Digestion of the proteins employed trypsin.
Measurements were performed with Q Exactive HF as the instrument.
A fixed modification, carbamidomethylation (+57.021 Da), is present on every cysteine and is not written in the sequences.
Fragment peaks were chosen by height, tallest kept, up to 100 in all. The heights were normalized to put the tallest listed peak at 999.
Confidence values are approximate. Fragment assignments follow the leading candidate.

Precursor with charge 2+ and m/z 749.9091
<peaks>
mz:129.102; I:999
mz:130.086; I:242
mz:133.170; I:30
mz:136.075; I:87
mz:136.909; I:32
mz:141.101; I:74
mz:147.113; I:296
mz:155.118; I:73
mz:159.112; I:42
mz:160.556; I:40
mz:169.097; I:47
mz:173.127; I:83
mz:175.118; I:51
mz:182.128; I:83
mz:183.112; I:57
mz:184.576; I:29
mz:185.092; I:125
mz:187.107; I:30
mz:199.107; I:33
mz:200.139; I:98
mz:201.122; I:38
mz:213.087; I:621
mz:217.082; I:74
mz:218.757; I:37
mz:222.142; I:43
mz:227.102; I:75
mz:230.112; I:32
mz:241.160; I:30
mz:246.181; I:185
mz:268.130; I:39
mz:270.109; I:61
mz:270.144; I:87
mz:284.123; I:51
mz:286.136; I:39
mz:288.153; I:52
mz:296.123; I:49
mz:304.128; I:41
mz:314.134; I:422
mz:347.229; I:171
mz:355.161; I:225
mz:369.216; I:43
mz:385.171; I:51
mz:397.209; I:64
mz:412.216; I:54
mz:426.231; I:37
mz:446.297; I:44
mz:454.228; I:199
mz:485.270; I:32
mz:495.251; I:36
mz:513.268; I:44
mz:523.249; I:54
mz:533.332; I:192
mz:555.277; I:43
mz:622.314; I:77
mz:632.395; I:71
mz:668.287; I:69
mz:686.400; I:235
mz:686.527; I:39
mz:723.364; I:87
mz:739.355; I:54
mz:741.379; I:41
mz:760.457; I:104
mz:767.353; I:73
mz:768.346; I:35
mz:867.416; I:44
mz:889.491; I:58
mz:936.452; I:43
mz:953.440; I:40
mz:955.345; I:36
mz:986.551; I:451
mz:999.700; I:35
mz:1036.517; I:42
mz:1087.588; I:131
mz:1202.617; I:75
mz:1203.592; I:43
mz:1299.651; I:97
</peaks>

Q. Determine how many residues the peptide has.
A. It has 14 residues.

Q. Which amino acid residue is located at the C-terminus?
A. K, that is, lysine.

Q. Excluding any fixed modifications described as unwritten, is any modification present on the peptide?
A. Modifications to report: none.

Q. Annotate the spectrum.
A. y1 +K 147.113; y2 +V 246.181; y3 +T 347.229; y4 +V 446.297; y5 +S 533.332; y6 +V 632.395; y7 +Q 760.457; y8 +E 889.491; y9 +P 986.551; y10 +T 1087.588; y11 +D 1202.617; b2 +KA 200.139; b4 +PD 412.216; b5 +T 513.268; b7 +PE 739.355; b8 +Q 867.416; y1-18 129.102; y1-17 130.086; y9-17^2 485.270; b2-18 182.128; b2-17 183.112; b5-18 495.251; internal SVT-18 270.144; internal APD 284.123; internal SVT 288.153; internal PDT-18 296.123; internal PDT 314.134; internal PEQ 355.161; internal APDT 385.171; internal PEQV 454.228; internal PDTPEQ 668.287

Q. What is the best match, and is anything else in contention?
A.
* KAPDTPEQVSVTVK (0.99)

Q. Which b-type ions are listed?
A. b2, b4, b5, b7 and b8.

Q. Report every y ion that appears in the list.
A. y1, y2, y3, y4, y5, y6, y7, y8, y9, y10 and y11.